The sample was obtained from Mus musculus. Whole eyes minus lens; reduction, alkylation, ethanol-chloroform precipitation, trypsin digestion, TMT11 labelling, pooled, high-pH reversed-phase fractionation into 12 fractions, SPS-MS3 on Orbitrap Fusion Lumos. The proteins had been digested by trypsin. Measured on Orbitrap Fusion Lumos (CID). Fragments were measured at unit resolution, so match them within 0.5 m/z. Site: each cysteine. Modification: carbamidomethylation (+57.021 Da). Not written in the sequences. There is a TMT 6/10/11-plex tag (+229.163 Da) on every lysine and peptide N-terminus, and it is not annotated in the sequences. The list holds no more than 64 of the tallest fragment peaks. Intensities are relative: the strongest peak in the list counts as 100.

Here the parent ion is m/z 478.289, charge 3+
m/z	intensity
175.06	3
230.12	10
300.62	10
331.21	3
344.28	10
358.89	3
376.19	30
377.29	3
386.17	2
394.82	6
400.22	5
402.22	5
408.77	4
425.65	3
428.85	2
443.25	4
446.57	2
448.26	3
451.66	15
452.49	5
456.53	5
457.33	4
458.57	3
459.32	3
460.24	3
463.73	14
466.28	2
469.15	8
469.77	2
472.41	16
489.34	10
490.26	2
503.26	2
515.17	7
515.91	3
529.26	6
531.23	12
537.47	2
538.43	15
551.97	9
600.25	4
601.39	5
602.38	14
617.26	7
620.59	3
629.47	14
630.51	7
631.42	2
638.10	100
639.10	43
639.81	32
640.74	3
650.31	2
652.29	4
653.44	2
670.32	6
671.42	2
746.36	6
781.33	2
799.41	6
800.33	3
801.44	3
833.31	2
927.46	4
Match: TAEREQIK
Estimated probability: 99%
Other possibilities: none found
Mods: only the fixed ones
Chemical formula: C56[13C]8H111N15[15N]2O19
Intensity explained: 28%
Backbone bonds with an ion: 7 of 7
Organism: Mus musculus
Interpreted peaks: {"b1": 331.21, "b4^2+": 344.28, "y1": 376.19, "y1 M+1": 377.29, "b2": 402.22, "b5^2+": 408.77, "y5^2+": 451.66, "b6-H2O^2+": 463.73, "y2": 489.34, "y2 M+1": 490.26, "a3": 503.26, "b7^2+": 529.26, "b3": 531.23, "y7^2+": 551.97, "y3": 617.26, "b4-NH3": 670.32, "b4-NH3 M+1": 671.42, "y4": 746.36}